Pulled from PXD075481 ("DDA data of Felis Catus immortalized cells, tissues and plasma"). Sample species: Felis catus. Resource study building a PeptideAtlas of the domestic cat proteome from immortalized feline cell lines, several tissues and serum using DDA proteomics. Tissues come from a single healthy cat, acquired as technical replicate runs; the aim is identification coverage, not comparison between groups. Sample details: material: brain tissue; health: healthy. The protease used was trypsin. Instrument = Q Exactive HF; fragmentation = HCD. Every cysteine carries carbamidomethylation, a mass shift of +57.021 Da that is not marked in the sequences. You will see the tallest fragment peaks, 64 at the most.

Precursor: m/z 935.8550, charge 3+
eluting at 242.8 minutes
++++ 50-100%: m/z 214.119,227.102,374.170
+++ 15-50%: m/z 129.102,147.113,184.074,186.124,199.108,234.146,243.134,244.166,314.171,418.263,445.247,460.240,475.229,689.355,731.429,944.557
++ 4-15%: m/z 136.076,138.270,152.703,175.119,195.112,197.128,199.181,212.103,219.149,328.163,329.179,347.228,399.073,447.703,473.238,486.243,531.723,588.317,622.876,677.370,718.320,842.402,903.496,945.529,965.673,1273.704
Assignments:
147.113 → y1 +K
234.146 → y2 +S
347.228 → y3 +L
418.263 → y4 +A
731.429 → y7 +ALE
944.557 → y9 +NV
214.119 → b2 +NV
328.163 → b3 +N
475.229 → b4 +F
588.317 → b5 +L
689.355 → b6 +T
129.102 → y1-H2O
186.124 → a2
314.171 → ALE internal
374.170 → PEF internal
473.238 → PEFV internal
Best candidate: NVNFLTSTAIPEFVTQVNVALEALSK
Match confidence: 0.90
Mods: none
Explained intensity: 48%
Bond coverage: 11 of 25
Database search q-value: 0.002
From protein: Catenin alpha 3 (CTNNA3, A0ABI7Z0L0)
Location: 570-595
Protein's organism: Felis catus
Measured neutral mass: 2804.543 Da